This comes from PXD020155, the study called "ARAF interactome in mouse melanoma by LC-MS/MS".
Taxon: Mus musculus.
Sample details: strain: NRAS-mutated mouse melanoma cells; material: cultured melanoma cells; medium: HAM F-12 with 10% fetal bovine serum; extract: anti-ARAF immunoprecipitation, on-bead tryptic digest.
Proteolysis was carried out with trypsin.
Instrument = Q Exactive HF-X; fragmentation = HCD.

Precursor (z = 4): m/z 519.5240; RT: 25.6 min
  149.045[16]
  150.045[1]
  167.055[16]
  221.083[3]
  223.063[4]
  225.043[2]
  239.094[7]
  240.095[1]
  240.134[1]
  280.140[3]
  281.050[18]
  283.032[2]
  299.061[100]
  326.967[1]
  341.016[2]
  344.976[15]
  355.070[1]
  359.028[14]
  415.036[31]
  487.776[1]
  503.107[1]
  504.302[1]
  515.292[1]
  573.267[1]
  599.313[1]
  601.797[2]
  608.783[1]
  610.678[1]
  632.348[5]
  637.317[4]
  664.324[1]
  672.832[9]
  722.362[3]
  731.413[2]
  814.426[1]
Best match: AAHPAAIVAAGGGDRDREVGGK (90%)
Formula: C86H143N31O29; Precursor mass error: +0.0 ppm; Share of listed intensity explained: 11%; Bonds covered: 6 of 21; Taxon: Mus musculus; Measured neutral mass: 2074.067 Da
Assignments: {"b3": 280.140, "y19+++": 599.313, "y12++": 601.797, "b7": 632.348, "y13++": 637.317, "y14-NH3++": 664.324, "y14++": 672.832, "y15++": 722.362, "b8": 731.413, "y17++": 814.426}